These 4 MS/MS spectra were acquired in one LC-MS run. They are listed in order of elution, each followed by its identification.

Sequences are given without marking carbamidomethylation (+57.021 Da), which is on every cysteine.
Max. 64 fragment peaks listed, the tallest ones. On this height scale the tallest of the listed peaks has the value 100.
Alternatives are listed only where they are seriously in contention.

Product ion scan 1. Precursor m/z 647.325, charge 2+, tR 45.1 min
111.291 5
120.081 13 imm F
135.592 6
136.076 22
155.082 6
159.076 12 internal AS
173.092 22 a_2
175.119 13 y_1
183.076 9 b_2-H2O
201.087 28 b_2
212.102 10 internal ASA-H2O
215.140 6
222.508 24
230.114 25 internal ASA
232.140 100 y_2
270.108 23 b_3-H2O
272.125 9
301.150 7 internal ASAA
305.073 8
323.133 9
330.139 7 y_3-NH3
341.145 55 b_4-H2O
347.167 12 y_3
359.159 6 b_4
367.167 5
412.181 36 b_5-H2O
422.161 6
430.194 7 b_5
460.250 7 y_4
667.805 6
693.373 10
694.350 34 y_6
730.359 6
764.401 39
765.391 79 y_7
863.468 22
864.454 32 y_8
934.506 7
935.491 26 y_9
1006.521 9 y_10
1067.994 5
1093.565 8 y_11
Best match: EASAAVASFIN[Deamidated]GR [0.99]

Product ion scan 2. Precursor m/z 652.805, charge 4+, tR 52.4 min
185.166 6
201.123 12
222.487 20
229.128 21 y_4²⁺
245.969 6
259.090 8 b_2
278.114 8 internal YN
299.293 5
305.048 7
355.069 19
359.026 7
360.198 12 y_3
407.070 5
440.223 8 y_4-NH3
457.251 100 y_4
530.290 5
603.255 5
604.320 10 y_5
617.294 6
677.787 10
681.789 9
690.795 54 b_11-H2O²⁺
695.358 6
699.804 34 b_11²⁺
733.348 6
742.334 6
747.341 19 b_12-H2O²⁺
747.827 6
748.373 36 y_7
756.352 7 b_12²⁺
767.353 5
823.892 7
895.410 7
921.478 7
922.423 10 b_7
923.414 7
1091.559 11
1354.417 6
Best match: EELEHFHPDYTIYNAGSFPANR isolated at M+1 [0.85]

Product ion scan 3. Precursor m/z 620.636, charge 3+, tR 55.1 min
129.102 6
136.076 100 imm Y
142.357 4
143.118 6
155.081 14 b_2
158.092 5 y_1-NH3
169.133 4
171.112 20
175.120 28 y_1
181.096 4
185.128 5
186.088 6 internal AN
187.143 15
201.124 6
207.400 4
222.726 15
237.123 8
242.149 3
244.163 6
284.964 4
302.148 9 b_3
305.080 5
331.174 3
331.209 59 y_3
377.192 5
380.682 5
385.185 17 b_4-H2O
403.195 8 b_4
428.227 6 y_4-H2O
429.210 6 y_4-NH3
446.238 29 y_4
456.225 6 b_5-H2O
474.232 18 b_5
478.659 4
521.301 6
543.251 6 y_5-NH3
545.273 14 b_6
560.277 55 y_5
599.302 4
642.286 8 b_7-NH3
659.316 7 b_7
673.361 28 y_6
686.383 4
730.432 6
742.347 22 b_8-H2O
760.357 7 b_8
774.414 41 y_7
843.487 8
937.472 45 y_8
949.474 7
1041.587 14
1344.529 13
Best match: PGFTAANTYYTLNN[Deamidated]GVR [0.99]

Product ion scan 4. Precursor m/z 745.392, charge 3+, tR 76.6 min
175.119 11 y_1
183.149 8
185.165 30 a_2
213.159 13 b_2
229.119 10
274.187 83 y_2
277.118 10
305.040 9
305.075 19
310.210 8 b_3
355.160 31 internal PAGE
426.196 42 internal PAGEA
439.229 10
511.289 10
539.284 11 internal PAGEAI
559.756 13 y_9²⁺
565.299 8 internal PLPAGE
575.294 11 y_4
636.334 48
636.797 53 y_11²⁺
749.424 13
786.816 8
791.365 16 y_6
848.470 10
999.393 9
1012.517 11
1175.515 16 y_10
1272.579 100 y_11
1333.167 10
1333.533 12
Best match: VIPLPAGEAIPGPTESEWDVR isolated at M+1 [0.90]

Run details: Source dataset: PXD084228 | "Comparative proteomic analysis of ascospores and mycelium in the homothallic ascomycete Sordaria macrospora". Biological source: Sordaria macrospora. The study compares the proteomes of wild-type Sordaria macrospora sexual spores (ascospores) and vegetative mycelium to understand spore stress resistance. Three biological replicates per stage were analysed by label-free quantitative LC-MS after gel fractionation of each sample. Conditions of this sample: genotype: wild type; medium: SWG medium. The proteins underwent trypsin digestion. How were the spectra acquired? On Q Exactive HF, using HCD.